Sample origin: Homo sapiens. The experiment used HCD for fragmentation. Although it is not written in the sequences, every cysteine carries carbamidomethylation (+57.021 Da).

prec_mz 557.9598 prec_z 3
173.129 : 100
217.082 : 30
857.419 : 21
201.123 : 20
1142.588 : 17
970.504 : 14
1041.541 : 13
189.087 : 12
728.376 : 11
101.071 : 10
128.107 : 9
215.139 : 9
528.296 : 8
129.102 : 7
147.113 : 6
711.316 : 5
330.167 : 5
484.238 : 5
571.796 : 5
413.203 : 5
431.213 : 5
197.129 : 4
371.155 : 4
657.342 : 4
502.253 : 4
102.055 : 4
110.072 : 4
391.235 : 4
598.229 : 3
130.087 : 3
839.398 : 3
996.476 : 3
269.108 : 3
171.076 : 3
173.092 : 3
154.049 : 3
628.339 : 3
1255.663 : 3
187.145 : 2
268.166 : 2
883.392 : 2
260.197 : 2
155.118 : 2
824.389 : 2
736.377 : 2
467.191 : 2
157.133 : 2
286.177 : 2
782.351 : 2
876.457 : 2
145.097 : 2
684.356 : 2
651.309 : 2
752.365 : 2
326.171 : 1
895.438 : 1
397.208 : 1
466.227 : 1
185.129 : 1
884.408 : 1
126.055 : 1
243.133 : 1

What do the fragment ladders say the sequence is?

The precursor's neutral mass is 1670.858 Da, given m/z 557.9598 and charge 3+.

Here is the y series, read from the C-terminus and starting from water plus a proton (19.018):
y1 147.113: +128.095 = K
y2 260.197: +113.084 = L/I
y3 391.235: +131.038 = M
y4 528.296: +137.061 = H
y5 657.342: +129.046 = E
y6 728.376: +71.034 = A
y7 857.419: +129.043 = E
y8 970.504: +113.085 = L/I
y9 1041.541: +71.037 = A
y10 1142.588: +101.047 = T
y11 1255.663: +113.075 = L/I
Final y -> MH+: 416.20 = a gap, not read here

The steps fix (416.20 Da)LTALEAEHMLK, where a mass stands for residues that they leave open. Each L may be isoleucine.

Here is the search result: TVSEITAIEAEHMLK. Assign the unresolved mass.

416.20 = TVSE (calculated 416.191)
The peptide's calculated mass is 1670.855 Da.

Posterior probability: 0.99
Assigned peaks: immonium E 102.06, immonium H 110.07, y1-H2O 129.10, y1-NH3 130.09, int. TA-CO 145.10, y1 147.11, int. AI-CO 157.13, int. TA 173.09, a2 173.13, int. AI 185.13, int. IT-CO 187.15, int. SE-CO 189.09, int. IT-H2O 197.13, b2 201.12, int. IT 215.14, int. SE 217.08, int. EI 243.13, y2 260.20, int. ITA-H2O 268.17, int. HM 269.11, int. ITA 286.18, int. SEI 330.17, y3 391.24, int. SEIT 431.21, int. EAEH 467.19, y4 528.30, y10(2+) 571.80, y11(2+) 628.34, y5 657.34, b7-H2O 684.36, y6 728.38, y13(2+) 736.38, y7 857.42, y8 970.50, y9 1041.54, y10 1142.59, y11 1255.66